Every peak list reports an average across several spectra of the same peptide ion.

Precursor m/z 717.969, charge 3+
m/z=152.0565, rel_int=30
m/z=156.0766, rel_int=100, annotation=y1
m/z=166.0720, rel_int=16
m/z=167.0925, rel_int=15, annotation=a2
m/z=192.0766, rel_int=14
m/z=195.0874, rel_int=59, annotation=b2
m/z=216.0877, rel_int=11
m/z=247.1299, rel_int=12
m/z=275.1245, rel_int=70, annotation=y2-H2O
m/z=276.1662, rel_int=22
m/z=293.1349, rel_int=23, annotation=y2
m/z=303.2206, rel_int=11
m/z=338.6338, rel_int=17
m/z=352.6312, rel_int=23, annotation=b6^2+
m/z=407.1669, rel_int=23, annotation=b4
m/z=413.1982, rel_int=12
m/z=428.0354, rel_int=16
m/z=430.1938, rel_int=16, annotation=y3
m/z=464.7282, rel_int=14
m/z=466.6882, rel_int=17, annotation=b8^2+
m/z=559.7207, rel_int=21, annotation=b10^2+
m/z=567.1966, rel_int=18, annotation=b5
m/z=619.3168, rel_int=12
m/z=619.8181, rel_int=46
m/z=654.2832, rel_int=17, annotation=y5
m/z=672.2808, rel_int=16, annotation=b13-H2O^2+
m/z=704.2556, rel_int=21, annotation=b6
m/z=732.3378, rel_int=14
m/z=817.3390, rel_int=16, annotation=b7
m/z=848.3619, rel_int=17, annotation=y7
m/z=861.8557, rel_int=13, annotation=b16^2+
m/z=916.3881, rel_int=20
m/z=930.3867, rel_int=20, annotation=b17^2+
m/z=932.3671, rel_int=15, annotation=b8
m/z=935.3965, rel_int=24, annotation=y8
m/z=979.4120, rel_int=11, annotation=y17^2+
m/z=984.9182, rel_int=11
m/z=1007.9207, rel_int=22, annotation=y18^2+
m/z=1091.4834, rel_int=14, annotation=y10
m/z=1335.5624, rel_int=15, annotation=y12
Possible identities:
  HGPDC(cam)HLN(deam)EGVSGHSHHHH | 0.99
Modifications: carbamidomethylation on C5 and deamidation on N8; Elemental formula: C88H122N34O29S; Theoretical neutral mass: 2150.8838 Da; Intensity explained: 69%; Backbone bonds with an ion: 15 of 18; From protein: Zinc transporter ZitB (zitB, P75757); Protein's organism: Escherichia coli

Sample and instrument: The biological material was derived from Escherichia coli. Precursors were fragmented using HCD.